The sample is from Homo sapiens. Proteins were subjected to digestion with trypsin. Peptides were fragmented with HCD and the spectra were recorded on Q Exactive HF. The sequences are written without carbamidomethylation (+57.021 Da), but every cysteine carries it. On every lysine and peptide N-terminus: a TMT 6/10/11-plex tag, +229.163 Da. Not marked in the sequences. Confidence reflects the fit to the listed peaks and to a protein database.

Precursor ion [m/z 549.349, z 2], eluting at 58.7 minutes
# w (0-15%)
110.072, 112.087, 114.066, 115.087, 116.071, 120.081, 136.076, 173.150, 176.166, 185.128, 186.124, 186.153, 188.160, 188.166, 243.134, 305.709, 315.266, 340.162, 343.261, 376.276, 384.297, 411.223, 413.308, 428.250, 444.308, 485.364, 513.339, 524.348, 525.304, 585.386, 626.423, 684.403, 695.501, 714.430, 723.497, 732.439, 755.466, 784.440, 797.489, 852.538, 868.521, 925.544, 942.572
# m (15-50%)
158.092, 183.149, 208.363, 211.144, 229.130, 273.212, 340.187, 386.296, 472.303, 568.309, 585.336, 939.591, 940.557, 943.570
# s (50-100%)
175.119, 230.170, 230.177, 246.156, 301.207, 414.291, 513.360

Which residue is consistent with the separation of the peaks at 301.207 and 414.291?
With a residue mass of 113.084, leucine or isoleucine (L/I) matches the gap of 113.084.

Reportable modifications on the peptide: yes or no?
Modifications to report: none.

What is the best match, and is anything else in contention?
AIVPLEAR, confident

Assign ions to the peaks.
175.12,y1 +R
246.16,y2 +A
585.34,y5 +PLE
684.40,y6 +V
797.49,y7 +I
301.21,b1 +A
414.29,b2 +I
513.36,b3 +V
723.50,b5 +PL
852.54,b6 +E
158.09,y1-17
229.13,y2-17
568.31,y5-17
273.21,a1
386.30,a2
485.36,a3
695.50,a5
183.15,int PL-28
211.14,int PL
243.13,int LE
340.19,int PLE
411.22,int PLEA
112.09,R-17 immonium
230.17,intact tag

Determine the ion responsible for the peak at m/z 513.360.
Ion: b3. m/z: 513.360. Corresponds to the first 3 residues (AIV), charge 1+.